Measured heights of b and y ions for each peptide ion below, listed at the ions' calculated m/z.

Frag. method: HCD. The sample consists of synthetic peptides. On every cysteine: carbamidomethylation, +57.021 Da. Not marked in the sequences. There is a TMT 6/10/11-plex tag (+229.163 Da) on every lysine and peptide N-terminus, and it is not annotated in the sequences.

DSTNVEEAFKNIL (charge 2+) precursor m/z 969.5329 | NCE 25
345.20	17	b1
432.23	4	b2
533.28	6	b3
647.32	6	b4
716.49	7	y4
746.39	12	b5
790.42	30	b10(2+)
847.44	35	b11(2+)
863.56	5	y5
875.43	13	b6
903.99	100	b12(2+)
934.59	12	y6
1004.47	12	b7
1063.63	8	y7
1075.51	7	b8
1192.68	10	y8
1222.58	4	b9
1291.75	3	y9
1405.79	4	y10
1593.87	6	y12

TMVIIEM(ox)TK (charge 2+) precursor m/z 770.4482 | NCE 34
331.22	59	b1
376.28	58	y1
462.26	77	b2
477.32	27	y2
561.33	100	b3
624.36	13	y3
674.41	87	b4
753.40	16	y4
787.49	43	b5
866.49	15	y5
916.54	34	b6
979.57	8	y6
1063.57	3	b7
1078.64	3	y7
1209.68	3	y8

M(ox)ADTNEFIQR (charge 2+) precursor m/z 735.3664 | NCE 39
175.12	94	y1
303.18	17	y2
377.21	9	b1
416.26	13	y3
448.24	4	b2
563.33	45	y4
692.37	6	y5
778.36	4	b5
806.42	23	y6
907.46	100	y7
1022.49	19	y8
1054.47	6	b7
1093.53	45	y9

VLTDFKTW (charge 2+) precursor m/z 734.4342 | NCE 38
306.14	2	y2
329.24	100	b1
442.32	43	b2
543.37	19	b3
581.87	37	b6(2+)
632.39	19	b7(2+)
658.40	91	b4
663.40	19	y3
805.47	18	b5
810.47	66	y4
925.50	17	y5
1026.55	26	y6
1139.63	45	y7

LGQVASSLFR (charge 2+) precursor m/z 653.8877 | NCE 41
175.12	100	y1
322.19	14	y2
343.25	39	b1
400.28	24	b2
435.27	9	y3
454.25	2	y8(2+)
522.30	10	y4
528.33	91	b3
609.34	12	y5
627.40	60	b4
680.37	21	y6
698.44	35	b5
779.44	16	y7
785.47	30	b6
872.50	41	b7
907.50	8	y8
964.52	54	y9
985.59	11	b8

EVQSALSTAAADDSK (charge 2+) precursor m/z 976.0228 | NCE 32
359.21	49	b1
376.28	17	y1
458.28	41	b2
463.31	100	y2
578.33	47	y3
586.34	44	b3
673.37	31	b4
693.36	17	y4
744.41	44	b5
764.40	23	y5
835.44	26	y6
857.49	42	b6
906.47	21	y7
944.53	24	b7
1007.52	20	y8
1045.57	10	b8
1094.55	38	y9
1116.61	12	b9
1187.65	14	b10
1207.64	21	y10
1258.68	7	b11
1278.67	13	y11
1365.71	19	y12
1373.71	14	b12
1488.74	21	b13
1493.76	11	y13
1575.77	2	b14
1592.83	8	y14